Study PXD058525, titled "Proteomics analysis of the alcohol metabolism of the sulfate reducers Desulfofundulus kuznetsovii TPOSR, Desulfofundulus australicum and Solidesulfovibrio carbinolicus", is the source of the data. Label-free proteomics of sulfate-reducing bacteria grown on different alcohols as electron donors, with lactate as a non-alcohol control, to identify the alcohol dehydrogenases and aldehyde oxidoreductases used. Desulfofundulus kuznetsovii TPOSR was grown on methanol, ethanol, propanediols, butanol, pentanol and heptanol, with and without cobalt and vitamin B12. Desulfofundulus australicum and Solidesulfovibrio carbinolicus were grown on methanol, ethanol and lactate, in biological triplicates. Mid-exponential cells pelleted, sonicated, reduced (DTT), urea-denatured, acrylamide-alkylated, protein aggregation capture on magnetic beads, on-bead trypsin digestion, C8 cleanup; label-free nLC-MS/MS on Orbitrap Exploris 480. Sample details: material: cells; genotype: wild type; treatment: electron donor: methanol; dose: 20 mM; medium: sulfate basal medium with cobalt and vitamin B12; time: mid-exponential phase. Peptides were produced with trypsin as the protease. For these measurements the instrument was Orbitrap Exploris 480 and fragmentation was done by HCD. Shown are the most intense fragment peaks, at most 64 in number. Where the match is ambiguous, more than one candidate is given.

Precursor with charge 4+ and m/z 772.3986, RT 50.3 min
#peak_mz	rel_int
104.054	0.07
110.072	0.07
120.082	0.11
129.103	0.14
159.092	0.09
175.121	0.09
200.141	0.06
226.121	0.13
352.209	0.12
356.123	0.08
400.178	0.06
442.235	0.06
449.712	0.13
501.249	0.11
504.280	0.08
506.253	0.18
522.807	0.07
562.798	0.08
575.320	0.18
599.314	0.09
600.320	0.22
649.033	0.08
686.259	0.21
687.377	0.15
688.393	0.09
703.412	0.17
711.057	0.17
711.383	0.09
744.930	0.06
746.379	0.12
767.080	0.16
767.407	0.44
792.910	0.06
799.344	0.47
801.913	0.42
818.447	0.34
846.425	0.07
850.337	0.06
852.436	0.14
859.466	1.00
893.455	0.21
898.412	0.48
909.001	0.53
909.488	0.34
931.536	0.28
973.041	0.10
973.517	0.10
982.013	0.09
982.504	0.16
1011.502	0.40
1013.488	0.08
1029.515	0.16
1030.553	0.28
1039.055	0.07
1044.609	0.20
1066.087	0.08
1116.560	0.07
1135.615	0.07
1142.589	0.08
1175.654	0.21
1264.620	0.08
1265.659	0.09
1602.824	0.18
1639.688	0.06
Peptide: MHGSTGDIVLLGTTTPQLEEIFFDVTHK (confidence 90%)
Mods: none | Elemental formula: C138H216N34O44S | Calculated monoisotopic mass: 3085.5430 Da | Precursor error: +7.2 ppm | Explained intensity: 37% | Bonds covered: 11 of 27 | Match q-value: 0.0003 | Protein match: Dissimilatory-type sulfite reductase subunit alpha (dsrA, A0A4P6I528) | Protein positions: 132-159 | Specificity: one end was not made by the enzyme
Peak labels:
104.054  immonium M
110.072  immonium H
120.082  immonium F
129.103  y1-H2O
400.178  b8++
449.712  b9++
506.253  b10++
562.798  b11++
599.314  y5
686.259  b7
746.379  y6
792.910  y13-H2O++
799.344  b8
801.913  y13++
846.425  b17-H2O++
852.436  y14++
893.455  y7
898.412  b9
982.013  y17++
1011.502  b10
1029.515  y18-H2O++
1135.615  y20-H2O++
1264.620  y10
1602.824  y13